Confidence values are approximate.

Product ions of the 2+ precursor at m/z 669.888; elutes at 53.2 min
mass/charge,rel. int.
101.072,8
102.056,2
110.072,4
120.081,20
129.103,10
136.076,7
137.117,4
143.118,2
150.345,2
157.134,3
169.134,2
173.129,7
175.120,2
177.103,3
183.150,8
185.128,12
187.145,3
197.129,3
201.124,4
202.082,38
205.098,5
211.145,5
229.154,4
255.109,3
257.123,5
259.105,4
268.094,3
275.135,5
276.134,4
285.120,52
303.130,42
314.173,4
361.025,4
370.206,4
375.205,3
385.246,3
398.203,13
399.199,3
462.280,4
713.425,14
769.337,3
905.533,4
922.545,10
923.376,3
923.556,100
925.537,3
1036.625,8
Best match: SNTLPISLQSIR[Label:13C(6)15N(4)], almost certain, 99%
Calculated monoisotopic mass: 1337.7542 Da
Backbone bonds with an ion: 6 of 11
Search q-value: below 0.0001
Protein match: Leucine-rich PPR motif-containing protein, mitochondrial (LRPPRC, P42704)
Ion assignments: y1 (185.13), y3 (385.25), y6 (713.43), y8 (923.56), y8^2+ (462.28), y9 (1036.63), b2 (202.08), b3 (303.13), y8-H2O (905.53), b3-H2O (285.12), b4-H2O (398.20), a3 (275.14), internal IS-CO (173.13), internal LP-CO (183.15), internal IS (201.12), internal LP (211.15), immonium Q (101.07)

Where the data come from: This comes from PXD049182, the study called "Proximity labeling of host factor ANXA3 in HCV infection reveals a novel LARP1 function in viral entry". The enzyme used for digestion was trypsin. Fragmentation: HCD; instrument: Q Exactive.